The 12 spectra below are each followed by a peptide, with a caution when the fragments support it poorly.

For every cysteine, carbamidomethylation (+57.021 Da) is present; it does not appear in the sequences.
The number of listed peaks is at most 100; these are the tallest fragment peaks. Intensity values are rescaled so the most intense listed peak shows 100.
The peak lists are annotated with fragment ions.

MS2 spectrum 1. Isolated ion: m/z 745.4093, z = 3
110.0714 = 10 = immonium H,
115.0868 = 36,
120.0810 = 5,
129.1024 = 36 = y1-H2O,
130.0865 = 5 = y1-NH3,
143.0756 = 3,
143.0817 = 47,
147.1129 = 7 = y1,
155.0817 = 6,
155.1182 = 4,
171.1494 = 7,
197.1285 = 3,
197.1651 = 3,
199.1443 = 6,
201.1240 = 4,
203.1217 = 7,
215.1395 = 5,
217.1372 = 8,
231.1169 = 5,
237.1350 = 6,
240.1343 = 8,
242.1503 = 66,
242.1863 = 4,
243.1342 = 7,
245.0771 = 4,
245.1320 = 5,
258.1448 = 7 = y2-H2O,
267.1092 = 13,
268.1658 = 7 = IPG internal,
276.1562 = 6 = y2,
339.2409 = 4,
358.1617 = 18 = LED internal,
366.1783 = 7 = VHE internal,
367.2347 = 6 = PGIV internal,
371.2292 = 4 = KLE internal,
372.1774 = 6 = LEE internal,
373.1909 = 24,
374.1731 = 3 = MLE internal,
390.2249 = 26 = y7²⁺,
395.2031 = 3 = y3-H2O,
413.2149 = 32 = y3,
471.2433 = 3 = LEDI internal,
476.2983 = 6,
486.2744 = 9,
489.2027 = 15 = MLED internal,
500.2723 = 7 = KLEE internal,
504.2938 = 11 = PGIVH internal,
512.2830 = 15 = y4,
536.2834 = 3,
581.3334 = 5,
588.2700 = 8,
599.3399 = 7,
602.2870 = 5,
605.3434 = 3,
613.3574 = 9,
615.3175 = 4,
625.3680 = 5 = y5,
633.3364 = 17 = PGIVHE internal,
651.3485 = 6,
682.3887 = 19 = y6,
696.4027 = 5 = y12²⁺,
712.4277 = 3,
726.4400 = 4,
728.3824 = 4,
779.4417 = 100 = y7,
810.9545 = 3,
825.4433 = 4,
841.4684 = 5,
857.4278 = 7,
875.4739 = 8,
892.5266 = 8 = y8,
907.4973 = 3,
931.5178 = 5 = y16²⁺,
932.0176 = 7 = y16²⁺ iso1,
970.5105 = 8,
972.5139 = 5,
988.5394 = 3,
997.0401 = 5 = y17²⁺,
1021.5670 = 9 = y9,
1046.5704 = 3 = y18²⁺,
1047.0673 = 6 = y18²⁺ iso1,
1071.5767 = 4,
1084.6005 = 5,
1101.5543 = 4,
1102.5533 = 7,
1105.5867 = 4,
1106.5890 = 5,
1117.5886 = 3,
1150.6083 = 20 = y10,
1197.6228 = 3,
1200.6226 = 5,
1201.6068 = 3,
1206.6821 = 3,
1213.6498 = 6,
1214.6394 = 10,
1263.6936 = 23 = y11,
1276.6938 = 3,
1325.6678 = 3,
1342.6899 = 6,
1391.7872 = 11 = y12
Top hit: (+42.01)-VVMLEDIKLEEIPGIVHEK isolated at M+1
Confidence: very high
Other contenders: none close
Elemental formula: C101H169N23O31S

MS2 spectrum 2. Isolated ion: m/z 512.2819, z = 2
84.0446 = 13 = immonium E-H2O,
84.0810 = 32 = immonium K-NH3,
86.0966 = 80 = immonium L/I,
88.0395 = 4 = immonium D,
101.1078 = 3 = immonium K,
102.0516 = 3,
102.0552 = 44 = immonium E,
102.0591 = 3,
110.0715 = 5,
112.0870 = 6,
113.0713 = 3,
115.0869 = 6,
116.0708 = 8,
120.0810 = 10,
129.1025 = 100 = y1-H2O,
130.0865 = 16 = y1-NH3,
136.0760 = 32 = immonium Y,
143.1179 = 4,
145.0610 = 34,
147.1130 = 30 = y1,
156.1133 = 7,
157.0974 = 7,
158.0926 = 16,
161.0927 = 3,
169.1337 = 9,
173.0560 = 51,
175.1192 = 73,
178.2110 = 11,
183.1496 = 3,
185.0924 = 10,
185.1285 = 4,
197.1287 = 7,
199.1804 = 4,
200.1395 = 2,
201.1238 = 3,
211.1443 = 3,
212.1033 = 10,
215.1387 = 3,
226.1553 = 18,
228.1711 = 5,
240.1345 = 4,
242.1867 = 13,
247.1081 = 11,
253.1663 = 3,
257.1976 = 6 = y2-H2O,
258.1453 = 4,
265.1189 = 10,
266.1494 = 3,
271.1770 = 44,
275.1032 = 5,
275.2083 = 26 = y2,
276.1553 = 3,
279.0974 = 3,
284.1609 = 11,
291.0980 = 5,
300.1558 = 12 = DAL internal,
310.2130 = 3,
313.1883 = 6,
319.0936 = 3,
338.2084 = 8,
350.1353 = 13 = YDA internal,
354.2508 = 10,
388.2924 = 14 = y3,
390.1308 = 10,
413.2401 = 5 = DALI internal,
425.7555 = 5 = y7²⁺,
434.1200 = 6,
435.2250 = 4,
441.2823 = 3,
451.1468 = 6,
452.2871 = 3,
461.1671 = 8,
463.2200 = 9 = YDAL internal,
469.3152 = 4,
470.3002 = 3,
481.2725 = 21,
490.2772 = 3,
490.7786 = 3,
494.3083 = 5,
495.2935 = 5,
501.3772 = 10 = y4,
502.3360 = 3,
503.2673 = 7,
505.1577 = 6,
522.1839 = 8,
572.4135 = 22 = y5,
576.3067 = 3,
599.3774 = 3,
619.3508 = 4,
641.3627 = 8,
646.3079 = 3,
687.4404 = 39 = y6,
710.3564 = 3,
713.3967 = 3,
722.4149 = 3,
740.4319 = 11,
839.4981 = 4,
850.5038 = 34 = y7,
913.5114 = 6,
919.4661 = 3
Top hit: (+42.01)-EYDALIKK isolated at M+2
Confidence: high
Other contenders: none close
Elemental formula: C47H76N10O15

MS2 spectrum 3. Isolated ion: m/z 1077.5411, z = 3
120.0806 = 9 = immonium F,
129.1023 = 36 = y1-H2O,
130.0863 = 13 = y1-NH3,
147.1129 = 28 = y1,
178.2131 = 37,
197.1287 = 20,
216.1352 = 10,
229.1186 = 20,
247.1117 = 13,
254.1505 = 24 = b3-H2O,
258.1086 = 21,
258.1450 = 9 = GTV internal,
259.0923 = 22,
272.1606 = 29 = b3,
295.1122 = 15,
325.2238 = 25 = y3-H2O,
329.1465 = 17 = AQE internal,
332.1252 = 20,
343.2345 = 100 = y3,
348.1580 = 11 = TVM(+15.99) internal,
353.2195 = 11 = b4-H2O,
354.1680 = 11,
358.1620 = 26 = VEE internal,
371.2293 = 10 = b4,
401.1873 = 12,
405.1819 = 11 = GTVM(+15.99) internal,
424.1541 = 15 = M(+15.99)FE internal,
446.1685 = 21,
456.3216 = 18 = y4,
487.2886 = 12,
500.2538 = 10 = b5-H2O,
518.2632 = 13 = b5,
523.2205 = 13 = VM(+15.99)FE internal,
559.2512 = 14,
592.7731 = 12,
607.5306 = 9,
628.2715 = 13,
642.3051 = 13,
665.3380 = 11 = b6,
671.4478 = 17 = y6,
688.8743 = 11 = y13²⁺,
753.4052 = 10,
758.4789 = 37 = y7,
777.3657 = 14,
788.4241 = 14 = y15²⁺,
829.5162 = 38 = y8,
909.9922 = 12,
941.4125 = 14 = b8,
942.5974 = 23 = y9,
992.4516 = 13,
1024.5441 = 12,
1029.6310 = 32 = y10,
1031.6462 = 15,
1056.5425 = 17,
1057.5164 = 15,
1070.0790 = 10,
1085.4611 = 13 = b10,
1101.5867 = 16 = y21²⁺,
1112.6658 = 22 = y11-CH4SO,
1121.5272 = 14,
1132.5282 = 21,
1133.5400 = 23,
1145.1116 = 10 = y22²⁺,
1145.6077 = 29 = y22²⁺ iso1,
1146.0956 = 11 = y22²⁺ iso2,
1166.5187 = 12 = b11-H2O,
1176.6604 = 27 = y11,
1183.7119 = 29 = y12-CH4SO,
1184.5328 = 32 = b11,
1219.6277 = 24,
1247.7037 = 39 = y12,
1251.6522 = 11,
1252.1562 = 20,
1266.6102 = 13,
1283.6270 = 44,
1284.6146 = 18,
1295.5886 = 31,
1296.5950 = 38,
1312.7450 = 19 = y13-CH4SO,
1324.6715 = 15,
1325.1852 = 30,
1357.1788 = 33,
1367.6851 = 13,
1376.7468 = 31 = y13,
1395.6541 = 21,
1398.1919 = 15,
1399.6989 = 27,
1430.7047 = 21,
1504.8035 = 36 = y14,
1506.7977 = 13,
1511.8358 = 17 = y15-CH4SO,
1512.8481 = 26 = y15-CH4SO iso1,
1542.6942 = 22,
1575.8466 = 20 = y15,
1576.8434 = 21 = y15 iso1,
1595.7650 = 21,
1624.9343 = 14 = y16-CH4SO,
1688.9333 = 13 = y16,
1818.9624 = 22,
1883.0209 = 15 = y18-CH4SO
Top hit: LGTVM(+15.99)FEM(+15.99)SGVVEELAQEAM(+15.99)SLASSKLPVK isolated at M+1
Confidence: very high
Other contenders: none close
Elemental formula: C139H233N33O48S3

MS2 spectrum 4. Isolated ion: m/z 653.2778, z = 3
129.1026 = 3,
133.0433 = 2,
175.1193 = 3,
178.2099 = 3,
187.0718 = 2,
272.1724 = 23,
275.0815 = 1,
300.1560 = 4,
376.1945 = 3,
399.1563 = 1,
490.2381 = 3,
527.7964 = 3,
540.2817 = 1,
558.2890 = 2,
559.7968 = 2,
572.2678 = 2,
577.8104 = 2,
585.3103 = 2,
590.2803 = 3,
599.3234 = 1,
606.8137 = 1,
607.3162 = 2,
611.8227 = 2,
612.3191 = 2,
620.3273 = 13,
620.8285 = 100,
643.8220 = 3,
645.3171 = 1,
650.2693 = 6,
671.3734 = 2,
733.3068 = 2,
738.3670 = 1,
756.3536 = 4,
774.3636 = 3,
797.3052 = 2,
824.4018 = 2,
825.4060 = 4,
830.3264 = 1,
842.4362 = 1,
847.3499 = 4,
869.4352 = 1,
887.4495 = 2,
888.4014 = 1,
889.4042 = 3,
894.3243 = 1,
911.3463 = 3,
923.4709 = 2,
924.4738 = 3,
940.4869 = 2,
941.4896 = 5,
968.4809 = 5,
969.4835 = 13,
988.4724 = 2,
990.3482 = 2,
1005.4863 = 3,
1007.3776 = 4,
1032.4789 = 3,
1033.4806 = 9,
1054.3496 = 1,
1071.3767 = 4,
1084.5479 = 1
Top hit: unidentified

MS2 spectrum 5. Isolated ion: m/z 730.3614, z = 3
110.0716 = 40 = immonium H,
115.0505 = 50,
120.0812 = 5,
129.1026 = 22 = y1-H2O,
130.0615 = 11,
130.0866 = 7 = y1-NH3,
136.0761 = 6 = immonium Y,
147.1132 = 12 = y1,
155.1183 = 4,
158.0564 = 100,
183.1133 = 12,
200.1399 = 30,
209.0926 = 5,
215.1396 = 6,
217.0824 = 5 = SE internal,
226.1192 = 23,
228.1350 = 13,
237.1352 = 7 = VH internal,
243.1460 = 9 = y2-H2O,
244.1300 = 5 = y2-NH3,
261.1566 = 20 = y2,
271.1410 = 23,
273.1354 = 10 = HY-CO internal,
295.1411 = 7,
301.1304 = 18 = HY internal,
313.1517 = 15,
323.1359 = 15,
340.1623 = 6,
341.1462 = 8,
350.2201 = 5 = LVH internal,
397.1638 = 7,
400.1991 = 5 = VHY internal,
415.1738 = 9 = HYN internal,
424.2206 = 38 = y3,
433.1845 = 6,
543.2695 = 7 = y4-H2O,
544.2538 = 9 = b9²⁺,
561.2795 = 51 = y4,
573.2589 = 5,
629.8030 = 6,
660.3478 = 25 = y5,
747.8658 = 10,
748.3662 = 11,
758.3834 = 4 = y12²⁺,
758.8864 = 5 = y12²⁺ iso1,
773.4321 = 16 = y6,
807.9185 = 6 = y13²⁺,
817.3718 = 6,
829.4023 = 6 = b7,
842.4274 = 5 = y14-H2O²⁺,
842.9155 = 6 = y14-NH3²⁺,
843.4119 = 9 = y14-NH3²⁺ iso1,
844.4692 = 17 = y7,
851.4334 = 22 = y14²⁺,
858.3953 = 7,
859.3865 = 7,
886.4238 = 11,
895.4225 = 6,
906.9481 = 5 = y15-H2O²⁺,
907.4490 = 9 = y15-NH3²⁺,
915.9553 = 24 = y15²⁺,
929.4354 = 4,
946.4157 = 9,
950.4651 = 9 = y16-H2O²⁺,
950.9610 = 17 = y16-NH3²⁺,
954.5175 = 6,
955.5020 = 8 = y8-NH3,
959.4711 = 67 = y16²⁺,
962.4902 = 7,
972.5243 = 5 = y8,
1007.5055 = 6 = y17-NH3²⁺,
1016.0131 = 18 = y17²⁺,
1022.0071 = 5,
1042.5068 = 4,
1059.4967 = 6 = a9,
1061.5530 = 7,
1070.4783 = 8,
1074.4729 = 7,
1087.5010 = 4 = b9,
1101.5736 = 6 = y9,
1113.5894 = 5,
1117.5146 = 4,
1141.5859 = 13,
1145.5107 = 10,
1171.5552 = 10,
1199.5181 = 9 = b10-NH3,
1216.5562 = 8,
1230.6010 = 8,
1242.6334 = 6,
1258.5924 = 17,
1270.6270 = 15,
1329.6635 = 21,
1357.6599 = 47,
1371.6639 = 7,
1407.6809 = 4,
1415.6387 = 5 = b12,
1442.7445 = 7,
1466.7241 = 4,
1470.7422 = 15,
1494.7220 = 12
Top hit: (+42.01)-N(+0.98)LSESVREEEQALVHYNK isolated at M+1
Confidence: high
Other contenders: none close
Elemental formula: C93H146N26O35

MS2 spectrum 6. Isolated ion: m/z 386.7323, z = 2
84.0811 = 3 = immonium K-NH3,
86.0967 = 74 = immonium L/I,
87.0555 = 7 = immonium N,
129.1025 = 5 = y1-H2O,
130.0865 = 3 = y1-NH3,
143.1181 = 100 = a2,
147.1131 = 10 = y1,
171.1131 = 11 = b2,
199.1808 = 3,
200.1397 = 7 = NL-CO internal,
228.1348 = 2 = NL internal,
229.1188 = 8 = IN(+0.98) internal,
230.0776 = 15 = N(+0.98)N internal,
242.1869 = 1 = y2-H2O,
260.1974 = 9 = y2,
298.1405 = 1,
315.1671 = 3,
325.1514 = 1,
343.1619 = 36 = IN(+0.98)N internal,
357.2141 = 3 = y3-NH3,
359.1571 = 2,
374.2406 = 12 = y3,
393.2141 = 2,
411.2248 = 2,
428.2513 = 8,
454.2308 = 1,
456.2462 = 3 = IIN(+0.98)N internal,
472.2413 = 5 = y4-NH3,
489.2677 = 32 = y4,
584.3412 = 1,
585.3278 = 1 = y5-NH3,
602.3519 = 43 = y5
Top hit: GIIN(+0.98)NLK
Confidence: very high
Other contenders: none close
Elemental formula: C34H61N9O11

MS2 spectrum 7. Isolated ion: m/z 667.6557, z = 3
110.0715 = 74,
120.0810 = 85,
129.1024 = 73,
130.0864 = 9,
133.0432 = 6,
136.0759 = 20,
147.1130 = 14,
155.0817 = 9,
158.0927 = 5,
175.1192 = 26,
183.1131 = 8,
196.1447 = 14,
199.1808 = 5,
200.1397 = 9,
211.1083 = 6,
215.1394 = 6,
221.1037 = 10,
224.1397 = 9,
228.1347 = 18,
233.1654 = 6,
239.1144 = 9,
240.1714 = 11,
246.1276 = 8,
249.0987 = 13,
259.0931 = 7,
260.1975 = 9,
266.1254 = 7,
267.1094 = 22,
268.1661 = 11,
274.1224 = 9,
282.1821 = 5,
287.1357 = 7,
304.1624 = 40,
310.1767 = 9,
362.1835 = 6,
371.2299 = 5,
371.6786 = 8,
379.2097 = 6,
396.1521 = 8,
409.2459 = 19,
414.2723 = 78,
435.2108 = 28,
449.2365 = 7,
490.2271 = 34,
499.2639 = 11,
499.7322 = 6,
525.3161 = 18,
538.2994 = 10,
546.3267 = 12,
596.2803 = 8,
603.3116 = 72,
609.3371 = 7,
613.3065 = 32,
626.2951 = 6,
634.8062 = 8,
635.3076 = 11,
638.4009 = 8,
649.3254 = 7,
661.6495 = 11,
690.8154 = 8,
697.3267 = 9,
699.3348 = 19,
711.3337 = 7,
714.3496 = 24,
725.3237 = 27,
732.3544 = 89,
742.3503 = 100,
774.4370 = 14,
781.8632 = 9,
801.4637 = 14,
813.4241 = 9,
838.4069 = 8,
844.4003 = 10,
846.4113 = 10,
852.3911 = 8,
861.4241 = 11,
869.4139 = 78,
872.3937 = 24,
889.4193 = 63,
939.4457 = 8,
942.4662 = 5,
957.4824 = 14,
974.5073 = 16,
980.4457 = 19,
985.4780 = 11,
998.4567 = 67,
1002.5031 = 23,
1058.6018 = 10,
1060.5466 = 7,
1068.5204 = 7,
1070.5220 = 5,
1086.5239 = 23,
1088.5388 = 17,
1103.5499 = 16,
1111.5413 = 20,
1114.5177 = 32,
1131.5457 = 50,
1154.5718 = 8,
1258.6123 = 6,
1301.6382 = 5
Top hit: no peptide assigned

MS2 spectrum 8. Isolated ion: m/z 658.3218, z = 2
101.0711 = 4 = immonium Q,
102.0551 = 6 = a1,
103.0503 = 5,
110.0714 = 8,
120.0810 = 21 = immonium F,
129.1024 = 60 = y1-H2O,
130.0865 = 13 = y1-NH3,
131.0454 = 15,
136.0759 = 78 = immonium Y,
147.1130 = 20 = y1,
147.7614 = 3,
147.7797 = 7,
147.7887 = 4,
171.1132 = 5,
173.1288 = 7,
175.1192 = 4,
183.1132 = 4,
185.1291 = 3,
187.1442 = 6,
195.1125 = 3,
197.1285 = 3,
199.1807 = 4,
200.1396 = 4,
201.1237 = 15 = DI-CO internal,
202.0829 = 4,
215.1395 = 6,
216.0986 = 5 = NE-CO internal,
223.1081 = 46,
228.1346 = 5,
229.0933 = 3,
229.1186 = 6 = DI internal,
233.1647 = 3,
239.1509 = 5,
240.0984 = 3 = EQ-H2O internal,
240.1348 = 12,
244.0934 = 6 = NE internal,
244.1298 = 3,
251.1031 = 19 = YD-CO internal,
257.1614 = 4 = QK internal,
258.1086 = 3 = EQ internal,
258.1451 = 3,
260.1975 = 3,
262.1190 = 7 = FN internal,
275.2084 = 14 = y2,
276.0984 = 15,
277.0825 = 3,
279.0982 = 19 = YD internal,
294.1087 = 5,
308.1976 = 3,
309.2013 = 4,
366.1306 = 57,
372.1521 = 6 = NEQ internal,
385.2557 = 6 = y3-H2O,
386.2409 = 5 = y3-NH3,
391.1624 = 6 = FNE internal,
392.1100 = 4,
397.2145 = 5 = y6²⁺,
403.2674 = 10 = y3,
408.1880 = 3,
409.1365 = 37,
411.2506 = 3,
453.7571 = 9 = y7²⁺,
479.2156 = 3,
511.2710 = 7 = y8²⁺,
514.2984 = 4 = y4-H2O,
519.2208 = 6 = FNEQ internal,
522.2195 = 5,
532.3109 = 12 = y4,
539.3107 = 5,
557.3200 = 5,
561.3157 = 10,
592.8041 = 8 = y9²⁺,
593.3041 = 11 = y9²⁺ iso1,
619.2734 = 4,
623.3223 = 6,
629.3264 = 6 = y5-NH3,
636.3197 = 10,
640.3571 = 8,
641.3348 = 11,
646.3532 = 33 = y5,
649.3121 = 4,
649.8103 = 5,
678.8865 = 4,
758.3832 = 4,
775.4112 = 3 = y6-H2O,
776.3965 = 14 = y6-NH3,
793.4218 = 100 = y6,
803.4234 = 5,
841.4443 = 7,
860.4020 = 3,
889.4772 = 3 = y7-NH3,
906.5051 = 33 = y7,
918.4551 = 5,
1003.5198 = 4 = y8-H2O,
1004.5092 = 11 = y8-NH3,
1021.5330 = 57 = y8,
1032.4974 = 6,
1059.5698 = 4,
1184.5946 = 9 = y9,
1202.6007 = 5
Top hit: (+42.01)-SYDIFNEQKK isolated at M+2
Confidence: high
Other contenders: none close
Elemental formula: C59H88N14O20

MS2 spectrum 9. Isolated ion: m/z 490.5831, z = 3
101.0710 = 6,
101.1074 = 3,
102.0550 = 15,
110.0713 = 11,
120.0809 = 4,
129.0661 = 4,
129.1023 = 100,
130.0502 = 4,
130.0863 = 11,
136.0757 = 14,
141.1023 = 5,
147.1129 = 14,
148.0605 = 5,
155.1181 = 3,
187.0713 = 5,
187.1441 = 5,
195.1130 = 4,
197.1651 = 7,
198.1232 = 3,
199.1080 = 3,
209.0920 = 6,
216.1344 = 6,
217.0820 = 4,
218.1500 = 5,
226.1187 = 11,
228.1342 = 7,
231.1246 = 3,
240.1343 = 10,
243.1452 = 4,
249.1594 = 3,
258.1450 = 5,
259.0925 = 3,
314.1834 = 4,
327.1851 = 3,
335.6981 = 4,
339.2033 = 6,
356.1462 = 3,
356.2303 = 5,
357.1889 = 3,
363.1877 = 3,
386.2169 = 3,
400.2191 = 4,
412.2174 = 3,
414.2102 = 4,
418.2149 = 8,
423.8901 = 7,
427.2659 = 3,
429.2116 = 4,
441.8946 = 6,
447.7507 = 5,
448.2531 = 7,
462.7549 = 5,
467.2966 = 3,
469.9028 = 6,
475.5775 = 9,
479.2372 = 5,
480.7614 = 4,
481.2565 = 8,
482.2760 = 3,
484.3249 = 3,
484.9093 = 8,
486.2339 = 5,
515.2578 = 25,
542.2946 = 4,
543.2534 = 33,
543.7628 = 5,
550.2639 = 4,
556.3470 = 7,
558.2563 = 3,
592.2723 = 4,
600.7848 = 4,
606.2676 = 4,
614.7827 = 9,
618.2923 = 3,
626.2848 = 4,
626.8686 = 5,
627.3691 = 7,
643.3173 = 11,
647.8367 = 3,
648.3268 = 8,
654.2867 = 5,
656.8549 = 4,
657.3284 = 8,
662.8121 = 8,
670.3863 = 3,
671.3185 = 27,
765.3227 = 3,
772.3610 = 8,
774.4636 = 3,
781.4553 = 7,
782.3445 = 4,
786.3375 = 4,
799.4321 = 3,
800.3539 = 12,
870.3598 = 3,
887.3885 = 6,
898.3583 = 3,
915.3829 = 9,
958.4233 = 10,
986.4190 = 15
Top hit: not identified

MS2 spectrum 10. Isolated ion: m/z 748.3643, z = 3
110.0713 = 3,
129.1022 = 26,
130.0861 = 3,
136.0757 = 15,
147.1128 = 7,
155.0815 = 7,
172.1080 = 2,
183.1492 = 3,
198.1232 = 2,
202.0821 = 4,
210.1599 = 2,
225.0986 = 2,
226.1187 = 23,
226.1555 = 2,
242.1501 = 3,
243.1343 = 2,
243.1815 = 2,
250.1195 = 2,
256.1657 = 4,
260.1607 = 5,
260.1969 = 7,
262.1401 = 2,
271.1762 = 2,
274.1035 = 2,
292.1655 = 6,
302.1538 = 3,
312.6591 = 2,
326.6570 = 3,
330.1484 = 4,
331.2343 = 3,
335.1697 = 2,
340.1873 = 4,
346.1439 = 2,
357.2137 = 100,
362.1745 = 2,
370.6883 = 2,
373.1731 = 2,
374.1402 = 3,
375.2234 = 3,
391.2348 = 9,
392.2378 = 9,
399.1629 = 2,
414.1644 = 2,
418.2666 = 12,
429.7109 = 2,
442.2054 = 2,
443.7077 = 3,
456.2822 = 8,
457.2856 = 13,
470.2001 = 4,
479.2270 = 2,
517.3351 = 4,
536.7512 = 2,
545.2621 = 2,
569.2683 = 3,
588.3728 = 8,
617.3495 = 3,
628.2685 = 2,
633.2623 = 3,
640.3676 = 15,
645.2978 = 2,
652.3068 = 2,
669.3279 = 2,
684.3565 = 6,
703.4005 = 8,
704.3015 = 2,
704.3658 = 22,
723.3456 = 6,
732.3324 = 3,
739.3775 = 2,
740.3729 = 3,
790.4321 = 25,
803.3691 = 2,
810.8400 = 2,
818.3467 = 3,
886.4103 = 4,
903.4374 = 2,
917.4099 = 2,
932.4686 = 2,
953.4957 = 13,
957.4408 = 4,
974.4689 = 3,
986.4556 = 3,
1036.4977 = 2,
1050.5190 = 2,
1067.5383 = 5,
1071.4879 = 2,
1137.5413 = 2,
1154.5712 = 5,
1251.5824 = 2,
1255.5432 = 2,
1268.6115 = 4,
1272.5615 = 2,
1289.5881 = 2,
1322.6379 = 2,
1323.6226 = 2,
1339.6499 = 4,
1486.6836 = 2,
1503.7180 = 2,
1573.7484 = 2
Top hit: no confident match

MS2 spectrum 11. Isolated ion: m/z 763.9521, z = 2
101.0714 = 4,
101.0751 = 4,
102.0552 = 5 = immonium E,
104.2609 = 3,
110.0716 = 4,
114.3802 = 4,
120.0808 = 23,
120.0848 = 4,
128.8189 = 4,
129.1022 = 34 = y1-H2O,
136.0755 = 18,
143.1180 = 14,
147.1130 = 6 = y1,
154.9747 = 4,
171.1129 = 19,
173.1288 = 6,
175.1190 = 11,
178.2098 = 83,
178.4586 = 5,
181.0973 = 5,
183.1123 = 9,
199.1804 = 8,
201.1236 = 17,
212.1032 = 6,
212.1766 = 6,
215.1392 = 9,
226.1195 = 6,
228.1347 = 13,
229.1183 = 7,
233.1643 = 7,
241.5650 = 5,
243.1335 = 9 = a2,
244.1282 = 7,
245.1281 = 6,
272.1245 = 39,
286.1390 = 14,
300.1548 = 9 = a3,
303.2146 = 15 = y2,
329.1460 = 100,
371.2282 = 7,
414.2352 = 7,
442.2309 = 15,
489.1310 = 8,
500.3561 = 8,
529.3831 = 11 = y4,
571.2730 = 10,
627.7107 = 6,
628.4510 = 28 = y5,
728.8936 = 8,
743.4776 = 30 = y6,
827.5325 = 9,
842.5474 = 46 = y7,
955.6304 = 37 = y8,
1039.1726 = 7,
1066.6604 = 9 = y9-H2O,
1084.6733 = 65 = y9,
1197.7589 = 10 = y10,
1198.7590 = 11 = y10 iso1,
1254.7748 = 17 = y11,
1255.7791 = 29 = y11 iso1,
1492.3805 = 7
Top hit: (+42.01)-DIGIEIVDVLIRK isolated at M+2
Confidence: very high
Other contenders: none close
Elemental formula: C69H121N17O21

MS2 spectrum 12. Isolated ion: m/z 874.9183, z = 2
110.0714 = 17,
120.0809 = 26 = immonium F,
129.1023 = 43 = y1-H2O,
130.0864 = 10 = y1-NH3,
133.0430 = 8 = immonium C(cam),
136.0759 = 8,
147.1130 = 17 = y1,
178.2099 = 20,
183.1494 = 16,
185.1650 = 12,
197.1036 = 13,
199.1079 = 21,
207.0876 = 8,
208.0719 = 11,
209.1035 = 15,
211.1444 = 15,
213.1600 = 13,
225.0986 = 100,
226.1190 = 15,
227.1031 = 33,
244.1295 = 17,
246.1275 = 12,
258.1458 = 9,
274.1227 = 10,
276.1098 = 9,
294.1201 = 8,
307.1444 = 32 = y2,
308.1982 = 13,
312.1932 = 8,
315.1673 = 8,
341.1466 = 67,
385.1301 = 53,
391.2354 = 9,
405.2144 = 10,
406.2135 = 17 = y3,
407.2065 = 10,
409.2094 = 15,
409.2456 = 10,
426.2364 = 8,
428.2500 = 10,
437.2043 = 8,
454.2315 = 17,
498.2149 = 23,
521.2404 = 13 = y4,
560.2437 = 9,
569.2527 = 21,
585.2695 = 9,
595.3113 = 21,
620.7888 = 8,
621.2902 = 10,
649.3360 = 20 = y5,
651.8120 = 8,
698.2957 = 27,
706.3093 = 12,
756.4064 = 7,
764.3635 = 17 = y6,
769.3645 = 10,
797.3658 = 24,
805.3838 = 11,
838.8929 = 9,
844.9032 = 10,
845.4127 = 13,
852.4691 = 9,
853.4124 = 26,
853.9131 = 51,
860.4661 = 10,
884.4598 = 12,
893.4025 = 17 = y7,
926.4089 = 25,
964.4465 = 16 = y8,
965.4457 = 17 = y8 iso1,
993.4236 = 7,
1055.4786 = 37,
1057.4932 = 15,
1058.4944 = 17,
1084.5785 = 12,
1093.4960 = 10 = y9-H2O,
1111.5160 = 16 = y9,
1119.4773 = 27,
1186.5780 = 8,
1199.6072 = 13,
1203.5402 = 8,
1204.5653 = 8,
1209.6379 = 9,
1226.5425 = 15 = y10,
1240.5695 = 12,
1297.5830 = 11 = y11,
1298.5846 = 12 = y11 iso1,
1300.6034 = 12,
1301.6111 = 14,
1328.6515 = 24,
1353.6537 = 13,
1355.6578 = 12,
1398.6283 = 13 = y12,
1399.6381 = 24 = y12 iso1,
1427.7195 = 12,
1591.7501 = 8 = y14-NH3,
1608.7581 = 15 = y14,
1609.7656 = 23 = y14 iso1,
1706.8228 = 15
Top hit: (+42.01)-PPLTADFAEDKDVCK isolated at M+1
Confidence: very high
Other contenders: none close
Elemental formula: C76H118N18O27S

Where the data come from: Source species: Borreliella burgdorferi.